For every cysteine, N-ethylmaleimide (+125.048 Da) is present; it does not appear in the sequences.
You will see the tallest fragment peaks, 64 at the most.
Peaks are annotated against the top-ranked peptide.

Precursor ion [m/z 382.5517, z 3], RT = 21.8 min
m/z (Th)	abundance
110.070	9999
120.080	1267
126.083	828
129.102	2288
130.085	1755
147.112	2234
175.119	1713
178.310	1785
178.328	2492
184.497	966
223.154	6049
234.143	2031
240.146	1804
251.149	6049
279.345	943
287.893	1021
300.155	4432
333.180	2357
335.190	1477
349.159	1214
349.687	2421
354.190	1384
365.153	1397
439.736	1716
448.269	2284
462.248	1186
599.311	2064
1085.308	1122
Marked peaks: 147.112 (y1 +K); 234.143 (y2 +S); 335.190 (y3 +T); 448.269 (y4 +I); 251.149 (b2 +HI); 462.248 (b4 +PN); 599.311 (b5 +H); 300.155 (b5 2+); 349.687 (b6 2+ +V); 129.102 (y1-H2O); 130.085 (y1-NH3); 439.736 (y8-NH3 2+); 223.154 (a2); 349.159 (int(PNH)); 110.070 (H immonium)
Peptide candidates:
* HIPNHVITSK | 0.99
Modifications: none; Error: -1.8 ppm; Share of listed intensity explained: 71%; Backbone bonds with an ion: 7 of 9; Order taken from the database: H1-I2, P3-N4

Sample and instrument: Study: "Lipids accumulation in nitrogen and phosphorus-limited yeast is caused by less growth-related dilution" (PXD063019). Species listed for the study: Yarrowia lipolytica and Rhodotorula toruloides. Sample details: strain: IFO0880; material: cells; method: label-free data-dependent acquisition, Orbitrap Fusion Lumos. Digest: trypsin. These are HCD spectra.